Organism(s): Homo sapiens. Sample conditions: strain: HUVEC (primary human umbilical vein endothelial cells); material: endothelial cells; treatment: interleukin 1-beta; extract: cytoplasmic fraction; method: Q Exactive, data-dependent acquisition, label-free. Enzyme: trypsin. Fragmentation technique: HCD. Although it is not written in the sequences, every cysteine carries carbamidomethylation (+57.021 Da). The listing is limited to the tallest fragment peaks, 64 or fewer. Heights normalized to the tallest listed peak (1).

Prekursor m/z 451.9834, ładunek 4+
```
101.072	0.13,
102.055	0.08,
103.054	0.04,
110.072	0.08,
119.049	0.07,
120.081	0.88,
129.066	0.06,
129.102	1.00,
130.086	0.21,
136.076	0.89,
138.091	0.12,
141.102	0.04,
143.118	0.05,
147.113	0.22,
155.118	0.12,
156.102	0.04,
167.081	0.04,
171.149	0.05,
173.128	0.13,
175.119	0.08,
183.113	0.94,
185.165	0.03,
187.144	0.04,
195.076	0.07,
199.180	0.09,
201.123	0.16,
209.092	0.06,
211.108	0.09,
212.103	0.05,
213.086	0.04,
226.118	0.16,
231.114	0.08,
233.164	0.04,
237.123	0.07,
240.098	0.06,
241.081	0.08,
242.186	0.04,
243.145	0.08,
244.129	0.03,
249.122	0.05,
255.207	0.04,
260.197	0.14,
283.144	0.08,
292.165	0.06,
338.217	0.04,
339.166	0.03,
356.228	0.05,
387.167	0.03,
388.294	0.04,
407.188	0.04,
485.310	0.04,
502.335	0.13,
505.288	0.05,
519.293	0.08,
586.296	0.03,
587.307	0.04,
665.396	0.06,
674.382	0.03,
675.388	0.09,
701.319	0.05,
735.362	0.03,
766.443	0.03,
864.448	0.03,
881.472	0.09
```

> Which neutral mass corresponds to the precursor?
Computed: 1803.904 Da. Method: (m/z − 1.00728) × 4.

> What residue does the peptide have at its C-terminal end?
Lysine, symbol K.

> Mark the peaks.
147.11  y1 +K
260.20  y2 +L
388.29  y3 +K
502.34  y4 +N
665.40  y5 +Y
766.44  y6 +T
881.47  y7 +D
505.29  y8 2+ +K
129.10  y1-H2O
130.09  y1-NH3
242.19  y2-H2O
485.31  y4-NH3
864.45  y7-NH3
211.11  b2-H2O
339.17  b3-H2O
102.06  a1
201.12  a2
243.15  int(NK)
244.13  int(KD)
292.17  int(YK)
356.23  int(NKL)
519.29  int(YNKL)
101.07  Imm-Q
120.08  Imm-F
136.08  Imm-Y

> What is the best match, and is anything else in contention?
1) EVQEFYKDTYNKLK | 99%